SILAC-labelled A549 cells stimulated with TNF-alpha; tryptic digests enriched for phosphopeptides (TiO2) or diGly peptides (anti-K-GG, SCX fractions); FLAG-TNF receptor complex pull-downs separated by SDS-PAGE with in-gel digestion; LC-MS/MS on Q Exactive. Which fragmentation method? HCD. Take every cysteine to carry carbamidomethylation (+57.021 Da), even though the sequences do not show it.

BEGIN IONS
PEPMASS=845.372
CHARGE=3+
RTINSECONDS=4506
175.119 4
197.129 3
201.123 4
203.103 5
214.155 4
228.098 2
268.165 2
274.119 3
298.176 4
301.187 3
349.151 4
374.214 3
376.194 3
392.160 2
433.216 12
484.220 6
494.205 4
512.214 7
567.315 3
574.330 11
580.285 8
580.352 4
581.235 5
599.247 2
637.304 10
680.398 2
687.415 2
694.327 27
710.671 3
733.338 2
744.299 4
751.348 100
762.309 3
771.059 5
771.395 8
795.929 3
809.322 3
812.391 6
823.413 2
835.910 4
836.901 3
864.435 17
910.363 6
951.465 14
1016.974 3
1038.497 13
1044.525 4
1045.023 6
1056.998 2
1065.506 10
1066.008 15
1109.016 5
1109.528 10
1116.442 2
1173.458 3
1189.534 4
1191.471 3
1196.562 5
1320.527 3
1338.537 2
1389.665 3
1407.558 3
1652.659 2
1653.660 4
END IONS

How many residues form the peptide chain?
29 residues in total.

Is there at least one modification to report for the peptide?
Modifications to report: none.

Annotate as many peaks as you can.
175.119 is y1 +R, 376.194 is y4 +GGS, 433.216 is y5 +G, 580.285 is y6 +F, 637.304 is y7 +G, 694.327 is y8 +G, 751.348 is y9 +G, 864.435 is y10 +L, 951.465 is y11 +S, 1038.497 is y12 +S, 1109.528 is y13 +A, 1196.562 is y14 +S, 349.151 is b4, 512.214 is b5 +Y, 599.247 is b6 +S, 762.309 is b7 +Y, 1191.471 is b14, 1338.537 is b15 +F, 733.338 is y9-18, 274.119 is b3-18, 494.205 is b5-18, 581.235 is b6-18, 744.299 is b7-18, 1116.442 is b13-18, 1173.458 is b14-18, 1320.527 is b15-18, 1407.558 is b16-18, 1652.659 is b19-18, 484.220 is a5, 201.123 is internal-SL, 1653.660 is b19-18 isotope

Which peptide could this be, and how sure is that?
{"GSFGYSYGGGSGGGFSASSLGGGFGGGSR": "99%"}

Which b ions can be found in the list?
b4, b5, b6, b7, b14 and b15.

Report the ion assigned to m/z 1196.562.
The ion y14 accounts for m/z 1196.562: the last 14 residues (SASSLGGGFGGGSR), charge 1+.

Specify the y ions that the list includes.
y1, y4, y5, y6, y7, y8, y9, y10, y11, y12, y13 and y14.